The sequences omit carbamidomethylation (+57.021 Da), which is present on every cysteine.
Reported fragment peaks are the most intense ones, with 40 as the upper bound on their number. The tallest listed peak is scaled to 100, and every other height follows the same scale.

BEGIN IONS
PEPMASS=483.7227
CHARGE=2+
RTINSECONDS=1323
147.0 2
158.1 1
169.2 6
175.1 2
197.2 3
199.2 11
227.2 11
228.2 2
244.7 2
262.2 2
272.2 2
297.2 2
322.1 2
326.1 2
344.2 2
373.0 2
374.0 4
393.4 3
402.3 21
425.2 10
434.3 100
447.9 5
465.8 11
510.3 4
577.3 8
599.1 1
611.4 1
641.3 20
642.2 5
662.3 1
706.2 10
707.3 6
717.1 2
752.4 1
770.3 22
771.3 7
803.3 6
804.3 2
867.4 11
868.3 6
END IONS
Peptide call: VPEMTM[Oxidation]SR
Match confidence: 0.70
Not ruled out: VPEM[Oxidation]TMSR, 0.25
Positional isomers that this scan does not fully resolve.
Organism: Danio rerio
Measured neutral mass: 965.431 Da
What each peak is, taking the likeliest candidate: 262.2 [y2] | 510.3 [y4] | 641.3 [y5] | 770.3 [y6] | 867.4 [y7] | 434.3 [y7(2+)] | 197.2 [b2] | 326.1 [b3] | 425.2 [y7-H2O(2+)] | 169.2 [a2] | 642.2 [y5 iso1] | 771.3 [y6 iso1] | 868.3 [y7 iso1]

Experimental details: Sample organism: Danio rerio. The study characterises extracellular vesicles (exosomes) in zebrafish using CD63-pHluorin as a marker. EVs from cultured zebrafish fibroblasts were profiled first. Then EVs from dissociated 3 dpf embryos expressing CD63-pHluorin in the yolk syncytial layer were enriched by GFP-trap and compared with a background pull-down from non-expressing control embryos. Recorded for this sample: material: extracellular vesicles. The enzyme used for digestion was trypsin. The instrument was LTQ Orbitrap, and the fragmentation method was HCD. Fragment m/z values are accurate only to about 0.5.